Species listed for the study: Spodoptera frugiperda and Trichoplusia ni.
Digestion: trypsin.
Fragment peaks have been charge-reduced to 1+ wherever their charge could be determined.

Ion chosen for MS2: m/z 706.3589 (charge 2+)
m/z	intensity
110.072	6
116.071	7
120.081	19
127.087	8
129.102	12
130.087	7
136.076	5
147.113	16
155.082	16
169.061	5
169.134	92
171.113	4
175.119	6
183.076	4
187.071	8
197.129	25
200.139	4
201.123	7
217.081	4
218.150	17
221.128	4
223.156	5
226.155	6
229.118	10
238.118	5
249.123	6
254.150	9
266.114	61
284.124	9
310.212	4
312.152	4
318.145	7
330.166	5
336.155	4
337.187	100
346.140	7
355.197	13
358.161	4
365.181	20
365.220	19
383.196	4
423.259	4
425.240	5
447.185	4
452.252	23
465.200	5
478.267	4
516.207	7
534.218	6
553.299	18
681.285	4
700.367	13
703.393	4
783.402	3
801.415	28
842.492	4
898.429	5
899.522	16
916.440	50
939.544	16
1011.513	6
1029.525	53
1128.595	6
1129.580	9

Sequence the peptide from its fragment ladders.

The precursor is at m/z 706.3589, its charge is 2+, and its neutral mass is 1410.703 Da.

Here is the y series, read from the C-terminus and starting from water plus a proton (19.018):
y1 147.113: +128.095 = K
y2 218.150: +71.037 = A
y3 365.220: +147.070 = F
y4 452.252: +87.032 = S
y5 553.299: +101.047 = T
y6 700.367: +147.068 = F
y7 801.415: +101.048 = T
y8 916.440: +115.025 = D
y9 1029.525: +113.085 = L/I
y10 1128.595: +99.070 = V
Remaining mass between the last y ion and MH+: 283.12 = tentatively P + W, order unknown

b-ion series, N-terminus onward, starting at 1.007 (a proton):
b ion 187.071: +186.064 = tentatively W, or A + D, or E + G, order unknown
b ion 284.124: +97.053 = P
b ion 383.196: +99.072 = V

Result: [186.064 Da]PVLDTFTSFAK, incomplete where a mass is shown. Mass does not tell L from I, so L stands for either.

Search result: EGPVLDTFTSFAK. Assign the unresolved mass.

The gap of 186.064 is EG, calculated 186.064.
Peptide mass: 1410.703 Da (calculated).

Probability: 99%
Ion assignments:
mz,ion
120.081,F immonium
127.087,internal GP-CO
129.102,y1-H2O
130.087,y1-NH3
147.113,y1
155.082,internal GP
169.061,b2-H2O
169.134,internal PV-CO
187.071,b2
197.129,internal PV
200.139,y2-H2O
201.123,y2-NH3
217.081,internal DT
218.150,y2
221.128,internal TF-CO
229.118,internal LD
249.123,internal TF
254.150,internal GPV
266.114,b3-H2O
284.124,b3
310.212,internal PVL
318.145,internal FTS-H2O
330.166,internal LDT
336.155,internal FTS
355.197,a4
365.181,b4-H2O
365.220,y3
383.196,b4
425.240,internal PVLD
452.252,y4
465.200,internal DTFT
478.267,b5-H2O
553.299,y5
700.367,y6
783.402,y7-H2O
801.415,y7
898.429,y8-H2O
916.440,y8
1011.513,y9-H2O
1029.525,y9
1128.595,y10